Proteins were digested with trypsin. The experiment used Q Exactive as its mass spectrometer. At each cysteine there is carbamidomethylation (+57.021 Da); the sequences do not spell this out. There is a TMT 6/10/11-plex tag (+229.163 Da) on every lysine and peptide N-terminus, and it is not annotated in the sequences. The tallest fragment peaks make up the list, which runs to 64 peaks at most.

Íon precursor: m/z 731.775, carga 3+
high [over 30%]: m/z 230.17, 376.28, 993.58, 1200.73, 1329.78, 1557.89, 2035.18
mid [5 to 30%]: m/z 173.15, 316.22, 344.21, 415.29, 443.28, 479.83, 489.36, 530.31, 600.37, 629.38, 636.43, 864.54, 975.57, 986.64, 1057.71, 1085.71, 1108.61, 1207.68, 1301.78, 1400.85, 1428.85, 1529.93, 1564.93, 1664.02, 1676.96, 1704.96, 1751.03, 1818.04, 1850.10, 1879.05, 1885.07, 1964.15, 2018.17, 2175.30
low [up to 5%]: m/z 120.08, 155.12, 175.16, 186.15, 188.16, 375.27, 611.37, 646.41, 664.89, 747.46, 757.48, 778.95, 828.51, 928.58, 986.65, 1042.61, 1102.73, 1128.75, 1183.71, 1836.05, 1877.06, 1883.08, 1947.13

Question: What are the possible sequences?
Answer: NVSVKVDEVEFIK (confidence 0.99)

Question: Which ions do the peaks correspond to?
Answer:
120.08 immonium F
230.17 cleaved tag
316.22 a_1
344.21 b_1
376.28 y_1
415.29 a_2
443.28 b_2
489.36 y_2
530.31 b_3
611.37 b_4-H2O
629.38 b_4
636.43 y_3
747.46 y_4-H2O
864.54 y_5
975.57 y_6-H2O
986.64 b_5
993.58 y_6
1057.71 a_6
1085.71 b_6
1108.61 y_7
1183.71 b_7-NH3
1200.73 b_7
1207.68 y_8
1301.78 a_8
1329.78 b_8
1400.85 a_9
1428.85 b_9
1557.89 b_10
1564.93 y_9
1664.02 y_10
1676.96 a_11
1704.96 b_11
1751.03 y_11
1818.04 b_12
1850.10 y_12

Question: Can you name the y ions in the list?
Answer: y1, y2, y3, y5, y6, y7, y8, y9, y10, y11 and y12.

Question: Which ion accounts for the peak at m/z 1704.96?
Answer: m/z: 1704.96 | Ion: b_11 | Description: the first 11 residues (NVSVKVDEVEF), charge 1+

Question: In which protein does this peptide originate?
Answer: Large ribosomal subunit protein bL25 (rplY, Q99WA2), residues 38 to 50.

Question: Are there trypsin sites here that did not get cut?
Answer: Yes; the enzyme missed 1, after K5.